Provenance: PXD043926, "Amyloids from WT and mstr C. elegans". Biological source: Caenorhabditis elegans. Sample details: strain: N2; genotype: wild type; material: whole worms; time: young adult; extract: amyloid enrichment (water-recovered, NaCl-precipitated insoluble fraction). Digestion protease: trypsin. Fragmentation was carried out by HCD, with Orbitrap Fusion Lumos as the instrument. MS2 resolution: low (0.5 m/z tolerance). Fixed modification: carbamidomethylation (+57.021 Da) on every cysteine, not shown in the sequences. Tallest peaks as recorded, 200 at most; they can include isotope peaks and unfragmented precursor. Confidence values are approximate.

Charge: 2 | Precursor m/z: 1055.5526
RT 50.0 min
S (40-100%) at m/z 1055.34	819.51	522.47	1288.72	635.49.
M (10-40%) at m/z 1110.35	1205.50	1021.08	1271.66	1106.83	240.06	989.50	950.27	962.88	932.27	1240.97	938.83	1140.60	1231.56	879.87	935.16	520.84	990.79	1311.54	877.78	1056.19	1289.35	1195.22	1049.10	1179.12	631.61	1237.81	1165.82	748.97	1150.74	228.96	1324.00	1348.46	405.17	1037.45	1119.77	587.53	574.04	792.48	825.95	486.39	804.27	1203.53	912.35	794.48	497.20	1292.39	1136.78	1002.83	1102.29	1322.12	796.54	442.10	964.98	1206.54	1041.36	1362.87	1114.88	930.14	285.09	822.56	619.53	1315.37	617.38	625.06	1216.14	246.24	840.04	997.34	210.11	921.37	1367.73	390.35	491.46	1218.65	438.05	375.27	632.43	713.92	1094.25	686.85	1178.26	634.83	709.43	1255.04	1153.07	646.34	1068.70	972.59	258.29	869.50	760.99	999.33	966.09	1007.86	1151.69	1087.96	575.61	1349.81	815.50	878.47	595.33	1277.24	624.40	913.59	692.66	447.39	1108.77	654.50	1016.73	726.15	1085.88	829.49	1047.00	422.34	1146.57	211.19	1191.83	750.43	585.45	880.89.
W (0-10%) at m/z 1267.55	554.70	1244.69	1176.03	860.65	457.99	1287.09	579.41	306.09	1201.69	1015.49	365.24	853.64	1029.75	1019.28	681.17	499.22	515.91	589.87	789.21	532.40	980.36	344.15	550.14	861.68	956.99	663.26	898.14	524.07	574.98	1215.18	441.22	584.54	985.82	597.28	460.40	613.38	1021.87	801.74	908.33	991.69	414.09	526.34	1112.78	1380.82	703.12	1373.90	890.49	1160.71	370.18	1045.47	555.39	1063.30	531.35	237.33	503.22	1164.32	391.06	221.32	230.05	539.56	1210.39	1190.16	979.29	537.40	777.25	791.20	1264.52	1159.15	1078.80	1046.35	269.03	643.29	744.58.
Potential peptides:
1. YGIGSACIGGGQGIAILFEKV, probability 0.99
Molecular formula: C95H152N24O28S
Calculated mass: 2109.0929 Da
Intensity explained: 11%
Source protein: 3-ketoacyl-CoA thiolase, mitochondrial (acaa-2, O45552)
Species: Caenorhabditis elegans
Assignments: 246.24 [y2]; 306.09 [a3]; 375.27 [y3]; 391.06 [b4]; 522.47 [y4]; 531.35 [b6-H2O]; 635.49 [y5]; 709.43 [b7]; 819.51 [y7]; 989.50 [y9]; 1231.56 [y12]; 1288.72 [y13]